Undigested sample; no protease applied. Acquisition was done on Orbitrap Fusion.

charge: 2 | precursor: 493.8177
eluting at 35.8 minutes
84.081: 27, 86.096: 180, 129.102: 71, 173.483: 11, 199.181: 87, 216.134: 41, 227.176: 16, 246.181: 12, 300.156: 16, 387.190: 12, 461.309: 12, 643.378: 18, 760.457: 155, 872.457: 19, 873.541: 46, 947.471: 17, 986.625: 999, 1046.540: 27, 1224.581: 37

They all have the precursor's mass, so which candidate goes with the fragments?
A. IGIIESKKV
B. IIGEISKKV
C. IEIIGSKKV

Choice B, IIGEISKKV. In terms of matched b and y ions, the counts are 3 for A, 5 for B and 3 for C.

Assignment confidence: secure
Annotated peaks:
246.181	y(2)
461.309	y(4)
760.457	y(7)
873.541	y(8)
227.176	b(2)
199.181	a(2)
986.625	precursor
300.156	int IGE
387.190	int GEIS
84.081	immonium K-NH3
86.096	immonium L/I